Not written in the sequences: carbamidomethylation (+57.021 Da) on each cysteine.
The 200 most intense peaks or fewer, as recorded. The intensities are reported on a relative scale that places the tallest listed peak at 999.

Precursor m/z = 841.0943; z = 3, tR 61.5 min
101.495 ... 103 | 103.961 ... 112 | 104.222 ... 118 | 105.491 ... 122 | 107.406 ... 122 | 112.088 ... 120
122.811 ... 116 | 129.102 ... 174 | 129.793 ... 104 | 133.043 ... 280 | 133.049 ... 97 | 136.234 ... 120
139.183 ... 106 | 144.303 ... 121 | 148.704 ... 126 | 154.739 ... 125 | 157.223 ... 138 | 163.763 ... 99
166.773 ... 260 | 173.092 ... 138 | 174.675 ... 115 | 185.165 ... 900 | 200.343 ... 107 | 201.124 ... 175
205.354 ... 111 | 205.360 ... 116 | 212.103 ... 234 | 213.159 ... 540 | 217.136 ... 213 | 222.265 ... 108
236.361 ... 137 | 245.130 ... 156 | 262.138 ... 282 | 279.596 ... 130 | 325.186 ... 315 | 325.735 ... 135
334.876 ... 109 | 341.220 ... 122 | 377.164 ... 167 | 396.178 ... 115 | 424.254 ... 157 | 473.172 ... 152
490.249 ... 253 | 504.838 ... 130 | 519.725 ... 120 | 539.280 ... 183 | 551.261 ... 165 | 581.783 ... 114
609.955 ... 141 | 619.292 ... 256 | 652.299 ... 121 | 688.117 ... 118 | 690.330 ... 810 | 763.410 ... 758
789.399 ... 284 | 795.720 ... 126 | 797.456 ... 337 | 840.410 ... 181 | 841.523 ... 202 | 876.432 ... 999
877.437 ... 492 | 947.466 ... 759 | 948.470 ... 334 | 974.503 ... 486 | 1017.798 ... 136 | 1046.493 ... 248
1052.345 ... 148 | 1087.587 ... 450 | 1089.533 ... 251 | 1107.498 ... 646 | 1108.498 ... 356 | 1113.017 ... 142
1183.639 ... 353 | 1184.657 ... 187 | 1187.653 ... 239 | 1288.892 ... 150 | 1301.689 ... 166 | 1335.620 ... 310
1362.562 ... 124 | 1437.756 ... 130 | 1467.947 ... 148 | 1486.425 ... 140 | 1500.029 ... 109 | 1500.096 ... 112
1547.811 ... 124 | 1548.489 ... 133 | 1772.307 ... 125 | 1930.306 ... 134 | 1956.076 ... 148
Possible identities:
  IVN(deam)GHLQPNLVDLCASVAELDDK (confidence 85%)
  IVNGHLQ(deam)PNLVDLCASVAELDDK (confidence 10%)
Chemical formula: C108H177N29O38S | Calculated mass: 2520.2530 Da | Error: +3.2 ppm | Protein match: Nuclear pore complex protein Nup93 (NUP93, Q8N1F7) | Order taken from the database: I1-V2, N3-Q7, P8-N9, D22-K23
Peak labels for the first candidate: y1-H2O+ = 129.102, immonium C(cam) = 133.043, a2+ = 185.165, internal-PN = 212.103, b2+ = 213.159, y2+ = 262.138, internal-PNL = 325.186, y3+ = 377.164, internal-PNLV = 424.254, y4+ = 490.249, internal-PNLVD = 539.280, y5+ = 619.292, y6+ = 690.330, b7+ = 763.410, y7+ = 789.399, y8+ = 876.432, y8+ M+1 = 877.437, y9+ = 947.466, y9+ M+1 = 948.470, b9+ = 974.503, b10+ = 1087.587, y10+ = 1107.498, y10+ M+1 = 1108.498, b12+ = 1301.689, y12+ = 1335.620

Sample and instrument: Biological source: Homo sapiens. Experimental condition: clinical group: histologically normal; time: adult; material: monocytes; extract: basic reversed-phase peptide fractionation; method: basic reversed-phase fractionation, LTQ Orbitrap Velos; fraction: 23. The peptides result from digestion with trypsin. Peptide fragmentation: HCD.